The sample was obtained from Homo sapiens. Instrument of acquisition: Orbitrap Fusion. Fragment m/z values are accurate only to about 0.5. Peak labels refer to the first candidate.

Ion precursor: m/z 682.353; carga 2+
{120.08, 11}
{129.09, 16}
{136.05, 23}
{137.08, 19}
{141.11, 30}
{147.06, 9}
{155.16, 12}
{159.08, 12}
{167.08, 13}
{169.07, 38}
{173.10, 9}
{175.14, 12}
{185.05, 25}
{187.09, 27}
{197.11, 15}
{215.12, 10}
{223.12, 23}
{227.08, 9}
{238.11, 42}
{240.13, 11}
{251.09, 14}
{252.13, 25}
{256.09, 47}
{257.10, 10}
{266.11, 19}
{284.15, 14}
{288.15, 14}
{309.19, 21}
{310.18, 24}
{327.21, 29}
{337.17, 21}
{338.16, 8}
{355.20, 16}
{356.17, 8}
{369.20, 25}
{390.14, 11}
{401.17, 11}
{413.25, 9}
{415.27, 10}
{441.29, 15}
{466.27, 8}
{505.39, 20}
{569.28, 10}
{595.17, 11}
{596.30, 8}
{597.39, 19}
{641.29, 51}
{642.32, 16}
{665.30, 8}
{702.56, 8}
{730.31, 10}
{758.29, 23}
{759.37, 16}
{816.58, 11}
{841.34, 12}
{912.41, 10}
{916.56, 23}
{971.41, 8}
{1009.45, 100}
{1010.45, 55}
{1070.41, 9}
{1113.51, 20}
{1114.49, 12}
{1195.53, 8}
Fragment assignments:
  155.16 y1
  252.13 y2
  415.27 y3
  641.29 y5
  841.34 y7
  912.41 y8
  1009.45 y9
  1195.53 y11
  169.07 b2
  256.09 b3
  355.20 b4
  238.11 b3-H2O
  337.17 b4-H2O
  141.11 a2
  327.21 a4
  505.39 y9(2+) or b6-H2O
  136.05 immonium Y
  642.32 y5 iso1
  1010.45 y9 iso1
Candidate: APSVPAAEPEYPK[+8.0142]
Match probability: 99%
Modifications: a heavy SILAC label on K13 | Molecular formula: C56[13C]6H94N12[15N]2O20 | Calculated monoisotopic mass: 1362.6911 Da | Intensity explained: 47% | Bonds covered: 9 of 12 | Protein: Adenylate kinase 2, mitochondrial (AK2, P54819) | Protein's organism: Homo sapiens | Measured neutral mass: 1362.691 Da